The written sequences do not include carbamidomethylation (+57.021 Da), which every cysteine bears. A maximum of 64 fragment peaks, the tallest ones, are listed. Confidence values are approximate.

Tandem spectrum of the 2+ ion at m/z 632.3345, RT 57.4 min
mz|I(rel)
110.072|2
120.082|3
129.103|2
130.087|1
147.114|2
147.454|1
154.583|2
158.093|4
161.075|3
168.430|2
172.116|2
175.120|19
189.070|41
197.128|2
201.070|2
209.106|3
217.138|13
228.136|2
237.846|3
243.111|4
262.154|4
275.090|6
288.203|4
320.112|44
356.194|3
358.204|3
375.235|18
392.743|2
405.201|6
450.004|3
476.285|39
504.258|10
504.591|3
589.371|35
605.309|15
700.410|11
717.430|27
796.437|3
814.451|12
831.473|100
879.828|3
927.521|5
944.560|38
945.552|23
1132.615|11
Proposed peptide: MGMINQLTSLR
Reliability: 99%
Monoisotopic mass: 1262.6475 Da
Precursor mass error: +5.5 ppm
Share of listed intensity explained: 76%
Bond coverage: 10 of 10
Stretches of unproven order: none
Identified fragments: {"y1": 175.12, "y2": 288.20, "y3": 375.24, "y4": 476.29, "y5": 589.37, "y6": 717.43, "y7": 831.47, "y8": 944.56, "y10": 1132.62, "b2": 189.07, "b3": 320.11, "y1-NH3": 158.09, "y7-NH3": 814.45, "y8-NH3": 927.52, "a2": 161.08, "int. IN": 228.14, "int. NQ": 243.11, "int. INQ": 356.19}

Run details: Sample organism: Homo sapiens. Fragmentation used: HCD.